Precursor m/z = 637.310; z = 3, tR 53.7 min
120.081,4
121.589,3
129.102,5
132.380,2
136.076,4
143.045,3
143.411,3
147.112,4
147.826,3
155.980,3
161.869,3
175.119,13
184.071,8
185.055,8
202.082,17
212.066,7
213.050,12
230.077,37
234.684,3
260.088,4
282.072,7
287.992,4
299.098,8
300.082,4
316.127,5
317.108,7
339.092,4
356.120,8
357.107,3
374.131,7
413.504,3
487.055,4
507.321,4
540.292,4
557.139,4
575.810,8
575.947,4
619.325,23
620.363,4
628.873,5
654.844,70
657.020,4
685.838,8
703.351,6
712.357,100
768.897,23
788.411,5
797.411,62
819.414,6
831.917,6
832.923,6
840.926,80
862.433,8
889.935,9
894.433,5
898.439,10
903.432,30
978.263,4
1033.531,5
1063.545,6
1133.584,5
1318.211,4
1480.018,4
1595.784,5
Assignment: NDSGIDASASIGSAWFRR 0.99
Modifications: none; Elemental formula: C81H124N26O28; Theoretical neutral mass: 1908.9078 Da; Share of listed intensity explained: 75%; Bond coverage: 10 of 17; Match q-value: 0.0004; Species: Escherichia coli; Neutral mass: 1908.908 Da; Order taken from the database: S10-R17
Peak assignments: 120.08 [immonium F] | 175.12 [y1] | 202.08 [a2] | 212.07 [b2-18] | 213.05 [b2-17] | 230.08 [b2] | 260.09 [internal DSG] | 299.10 [b3-18] | 300.08 [b3-17] | 317.11 [b3] | 356.12 [b4-18] | 357.11 [b4-17] | 374.13 [b4] | 540.29 [y9^2] | 575.81 [y10^2] | 619.33 [y11^2] | 654.84 [y12^2] | 703.35 [y13-18^2] | 712.36 [y13^2] | 768.90 [y14^2] | 788.41 [y15-18^2] | 797.41 [y15^2] | 831.92 [y16-18^2] | 840.93 [y16^2] | 862.43 [y7-17] | 889.94 [y17-17^2] | 898.44 [y17^2] | 1133.58 [y10-17]

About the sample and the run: In terms of species, the sample is from Escherichia coli. Sample conditions: run type: fraction series; strain: K12; material: cells; treatment: photo-leucine labelling and in-cell UV crosslinking; dose: 0.75 mM photo-leucine; time: 22 h growth; medium: M9 minimal medium with 0.2% glucose; extract: membrane fraction, crosslinked peptides enriched by SCX and SEC; fraction: SCX20_SEC10. Peptides were produced with trypsin as the protease. The peptides were measured on Orbitrap Fusion Lumos.